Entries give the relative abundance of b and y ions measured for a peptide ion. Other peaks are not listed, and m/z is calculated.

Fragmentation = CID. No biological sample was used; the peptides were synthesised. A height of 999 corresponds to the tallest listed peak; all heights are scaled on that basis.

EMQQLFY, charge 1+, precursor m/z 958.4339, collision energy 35
(389.149,20) b3
(517.208,50) b4
(570.292,40) y4
(630.292,430) b5
(698.351,40) y5
(777.360,999) b6

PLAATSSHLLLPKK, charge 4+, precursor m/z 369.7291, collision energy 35
(147.113,128) y1
(186.634,230) y3++
(211.144,359) b2
(275.208,77) y2
(282.181,179) b3
(283.529,179) y7+++
(312.539,154) y8+++
(341.550,205) y9+++
(353.218,359) b4
(356.260,461) y6++
(372.261,128) y3
(375.233,51) y10+++
(383.198,179) b8++
(398.912,51) y11+++
(422.591,282) y12+++
(424.789,563) y7++
(439.740,948) b9++
(443.934,77) b13+++
(454.266,230) b5
(460.285,230) y13+++
(468.305,563) y8++
(485.345,179) y4
(496.282,922) b10++
(511.821,999) y9++
(552.824,154) b11++
(562.345,717) y10++
(598.429,871) y5
(633.382,205) y12++
(711.513,51) y6
(878.473,77) b9

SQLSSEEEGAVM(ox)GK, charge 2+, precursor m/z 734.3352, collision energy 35
(216.098,170) b2
(329.182,230) b3
(351.170,380) y3
(416.214,130) b4
(450.238,380) y4
(503.246,60) b5
(521.275,160) y5
(526.732,20) y10++
(570.248,50) y11++
(578.297,549) y6
(626.790,689) y12++
(632.289,130) b6
(690.819,120) y13++
(707.339,549) y7
(761.331,110) b7
(836.382,509) y8
(890.374,240) b8
(947.395,100) b9
(965.424,370) y9
(1018.432,240) b10
(1052.456,629) y10
(1117.501,340) b11
(1139.489,999) y11
(1252.573,679) y12
(1264.536,250) b12
(1321.558,50) b13

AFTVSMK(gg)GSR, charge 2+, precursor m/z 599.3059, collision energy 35
(175.119,30) y1
(219.113,90) b2
(262.151,60) y2
(319.172,370) y3
(320.160,220) b3
(346.679,20) y5++
(390.195,80) y6++
(419.229,70) b4
(439.729,60) y7++
(468.734,20) b8++
(490.253,719) y8++
(506.261,70) b5
(512.250,30) b9++
(561.310,320) y4
(563.787,80) y9++
(637.301,30) b6
(692.351,280) y5
(779.383,999) y6
(878.451,280) y7
(879.439,310) b7
(936.461,60) b8
(979.499,230) y8
(1023.493,60) b9

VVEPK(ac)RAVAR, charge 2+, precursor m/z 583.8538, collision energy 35
(175.119,60) y1
(199.144,70) b2
(246.156,40) y2
(286.685,30) y5++
(298.176,10) b5++
(328.187,20) b3
(345.224,30) y3
(411.745,280) b7++
(416.262,100) y4
(420.264,999) y7++
(425.239,10) b4
(461.279,20) b8++
(484.785,120) y8++
(496.798,30) b9++
(534.320,80) y9++
(572.363,50) y5
(751.446,40) b6
(822.483,330) b7
(839.521,50) y7
(921.552,60) b8
(968.564,20) y8
(992.589,210) b9

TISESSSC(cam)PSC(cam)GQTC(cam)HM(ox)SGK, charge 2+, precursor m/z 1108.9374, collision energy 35
(438.202,102) y4
(518.246,20) b5
(575.261,82) y5
(605.278,41) b6
(683.271,41) y12++
(692.310,61) b7
(735.291,102) y6
(763.286,82) y13++
(836.339,122) y7
(850.318,82) y15++
(852.340,143) b8
(893.834,204) y16++
(958.356,122) y17++
(963.858,41) b17++
(964.398,41) y8
(1001.872,816) y18++
(1021.419,204) y9
(1036.425,61) b10
(1181.450,61) y10
(1268.482,41) y11
(1365.534,999) y12
(1525.565,265) y13
(1612.597,61) y14
(1699.629,82) y15
(1915.704,20) y17
(1926.708,102) b17

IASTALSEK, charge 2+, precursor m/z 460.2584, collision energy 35
(147.113,30) y1
(185.128,300) b2
(272.160,50) b3
(276.155,10) y2
(363.187,60) y3
(368.198,40) y7++
(373.208,50) b4
(403.716,30) y8++
(444.245,50) b5
(476.271,70) y4
(547.309,260) y5
(557.329,30) b6
(644.361,10) b7
(648.356,100) y6
(735.388,999) y7
(773.404,40) b8
(806.425,170) y8

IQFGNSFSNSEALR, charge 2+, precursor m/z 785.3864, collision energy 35
(242.150,150) b2
(288.203,50) y2
(359.240,110) y3
(389.218,100) b3
(446.240,20) b4
(488.283,90) y4
(560.283,50) b5
(562.770,20) y10++
(575.315,170) y5
(647.315,110) b6
(664.815,889) y12++
(689.358,190) y6
(728.844,150) y13++
(776.390,959) y7
(794.383,20) b7
(881.415,20) b8
(923.458,480) y8
(995.458,30) b9
(1010.490,360) y9
(1082.490,20) b10
(1124.533,160) y10
(1181.555,420) y11
(1211.533,40) b11
(1282.570,20) b12
(1328.623,999) y12
(1395.654,70) b13

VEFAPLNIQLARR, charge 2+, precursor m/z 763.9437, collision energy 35
(229.118,50) b2
(331.220,20) y2
(376.187,100) b3
(402.257,20) y3
(447.224,30) b4
(515.341,20) y4
(540.835,220) y9++
(576.354,100) y10++
(643.400,20) y5
(649.888,999) y11++
(714.410,60) y12++
(756.484,20) y6
(870.527,20) y7
(884.488,10) b8
(1080.664,100) y9
(1125.630,20) b10
(1151.701,10) y10
(1352.769,110) b12

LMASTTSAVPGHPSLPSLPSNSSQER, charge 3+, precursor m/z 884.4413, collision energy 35
(316.169,20) b3
(403.201,20) b4
(452.710,40) y8++
(504.249,30) b5
(509.252,10) y9++
(519.252,10) y4
(577.287,10) b12++
(601.294,120) y11++
(605.296,20) b6
(606.284,30) y5
(657.836,30) y12++
(692.328,30) b7
(725.872,50) b15++
(749.878,60) y14++
(763.365,60) b8
(774.398,10) b16++
(807.359,20) y7
(817.914,10) b17++
(818.408,70) y15++
(846.919,40) y16++
(862.434,210) b9
(874.456,110) b18++
(895.445,999) y17++
(904.412,280) y8
(944.979,589) y18++
(980.498,400) y19++
(1017.496,20) y9
(1024.014,629) y20++
(1074.538,529) y21++
(1104.528,20) y10
(1125.062,190) y22++
(1153.567,30) b12
(1168.578,230) y23++
(1174.581,10) b24++
(1201.581,220) y11
(1204.096,500) y24++
(1314.665,20) y12
(1401.697,10) y13
(1450.736,40) b15
(1498.750,80) y14
(1747.905,20) b18

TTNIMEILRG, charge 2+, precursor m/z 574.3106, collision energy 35
(203.103,70) b2
(232.140,130) y2
(317.146,110) b3
(345.224,150) y3
(359.699,50) y6++
(416.241,10) y7++
(430.230,290) b4
(458.309,170) y4
(473.263,110) y8++
(523.787,100) y9++
(536.795,849) b9++
(561.270,140) b5
(587.351,320) y5
(690.313,100) b6
(718.392,999) y6
(803.397,110) b7
(831.476,170) y7
(916.481,120) b8
(945.519,430) y8

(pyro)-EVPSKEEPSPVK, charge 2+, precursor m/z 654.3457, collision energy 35
(343.234,110) y3
(430.266,30) y4
(439.716,20) b8++
(457.253,70) y8++
(500.769,30) y9++
(523.287,20) b5
(527.319,460) y5
(531.759,20) b10++
(549.295,999) y10++
(781.373,190) b7
(785.404,300) y7
(878.425,10) b8
(913.499,60) y8
(965.457,90) b9
(1000.531,70) y9
(1097.584,40) y10
(1161.579,110) b11